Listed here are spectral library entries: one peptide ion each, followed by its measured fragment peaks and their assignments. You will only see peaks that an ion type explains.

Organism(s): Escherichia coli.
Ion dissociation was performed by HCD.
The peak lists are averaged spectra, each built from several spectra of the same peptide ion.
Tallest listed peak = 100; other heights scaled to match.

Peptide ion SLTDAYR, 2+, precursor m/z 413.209
60.0451; 6.3 (a(1))
74.0607; 5.3 (imm. T)
86.0970; 36.6 (imm. L/I)
112.0872; 1.6 (imm. R-NH3)
136.0758; 5.3 (imm. Y)
158.0925; 3.1 (y(1)-NH3)
173.1286; 100.0 (a(2))
175.1191; 14.3 (y(1))
189.0871; 1.5 (internal TD-CO)
201.1234; 14.6 (b(2))
217.0821; 3.3 (internal TD)
288.1191; 3.7 (internal TDA)
321.1557; 4.4 (y(2)-NH3)
338.1822; 3.4 (y(2))
360.6871; 2.1 (y(6)-H2O²⁺)
392.1923; 1.9 (y(3)-NH3)
404.2029; 1.9 (precursor-H2O²⁺)
409.2194; 28.4 (y(3))
524.2465; 13.2 (y(4))
607.2837; 1.4 (y(5)-H2O)
608.2668; 1.4 (y(5)-NH3)
625.2940; 40.1 (y(5))
Conf.: 0.99

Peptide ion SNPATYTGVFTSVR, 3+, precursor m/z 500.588
120.0815; 100.0 (imm. F)
136.0764; 19.0 (imm. Y)
141.1029; 13.1 (internal PA-CO)
169.0980; 14.5 (internal PA)
175.1198; 30.2 (y(1))
185.0565; 10.2 (b(2)-NH3)
187.1082; 8.4 (internal SV)
202.0832; 24.1 (b(2))
252.1353; 12.3 (internal PAT-H2O)
270.1459; 13.1 (internal PAT)
274.1884; 14.2 (y(2))
361.2209; 23.6 (y(3))
462.2694; 45.4 (y(4))
591.3311; 8.3 (y(5)-H2O)
609.3383; 71.7 (y(5))
765.4283; 18.7 (y(7))
866.4754; 9.8 (y(8))
Conf.: 0.99

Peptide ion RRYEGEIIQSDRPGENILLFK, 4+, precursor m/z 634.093
200.1396; 21.0 (internal NI-CO)
228.1345; 26.0 (internal NI)
242.1502; 9.4 (internal IQ)
276.1706; 13.9 (y(2)-H2O)
294.1809; 66.3 (y(2))
396.1930; 18.4 (b(6)²⁺)
407.2659; 15.2 (y(3))
501.9275; 10.2 (b(12)³⁺)
509.2801; 9.7 (b(8)²⁺)
573.3089; 8.8 (b(9)²⁺)
596.2996; 15.2 (b(15)³⁺)
672.0083; 100.0 (b(17)³⁺)
674.3368; 15.6 (b(11)²⁺)
709.7033; 99.4 (b(18)³⁺)
747.3956; 39.5 (b(19)³⁺)
774.3562; 10.8 (b(6)-NH3)
950.9678; 28.3 (b(16)²⁺)
1007.5090; 31.0 (b(17)²⁺)
1055.5411; 9.8 (b(18)-NH3²⁺)
1064.0498; 26.9 (b(18)²⁺)
1064.5490; 39.1 (b(18)²⁺+i)
1120.5999; 10.1 (b(19)²⁺)
Conf.: 0.99